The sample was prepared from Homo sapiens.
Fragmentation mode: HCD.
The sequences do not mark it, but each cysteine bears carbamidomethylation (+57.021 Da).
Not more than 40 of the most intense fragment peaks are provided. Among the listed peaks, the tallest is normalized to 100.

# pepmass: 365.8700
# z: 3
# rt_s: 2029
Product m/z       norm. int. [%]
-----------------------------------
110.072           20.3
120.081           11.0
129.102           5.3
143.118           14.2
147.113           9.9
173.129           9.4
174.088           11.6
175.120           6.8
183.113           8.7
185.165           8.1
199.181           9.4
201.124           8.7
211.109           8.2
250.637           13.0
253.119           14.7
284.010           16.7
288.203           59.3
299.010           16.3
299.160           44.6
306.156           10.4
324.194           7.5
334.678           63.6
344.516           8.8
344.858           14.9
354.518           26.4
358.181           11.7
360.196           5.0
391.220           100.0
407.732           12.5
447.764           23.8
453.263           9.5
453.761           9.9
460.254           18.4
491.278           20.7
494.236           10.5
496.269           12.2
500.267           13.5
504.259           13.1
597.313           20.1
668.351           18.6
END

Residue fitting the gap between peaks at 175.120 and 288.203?
Between the peaks lies a gap of 113.083, matching leucine or isoleucine (L/I), for which the residue mass is 113.084.

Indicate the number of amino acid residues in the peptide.
Length: 10 residues.

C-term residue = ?
It is arginine (R).

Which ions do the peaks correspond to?
175.120 -> y_1 +R | 288.203 -> y_2 +L | 460.254 -> y_4 +GD | 597.313 -> y_5 +H | 299.160 -> y_5^2 | 668.351 -> y_6 +A | 334.678 -> y_6^2 | 391.220 -> y_7^2 +L | 447.764 -> y_8^2 +I | 491.278 -> y_9^2 +S | 174.088 -> a_2 | 360.196 -> precursor-NH3^3 | 173.129 -> internal-SI-CO | 183.113 -> internal-SI-H2O | 201.124 -> internal-SI | 110.072 -> H immonium

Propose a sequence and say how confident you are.
NSILAHGDLR
Estimated confidence: 99%

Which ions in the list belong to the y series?
y1, y2, y4, y5, y6, y7, y8 and y9.

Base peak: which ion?
mz=391.220; ion=y_7^2; description=the last 7 residues (LAHGDLR), charge 2+

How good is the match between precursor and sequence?
Calc. m/z 365.8684, error +4.5 ppm.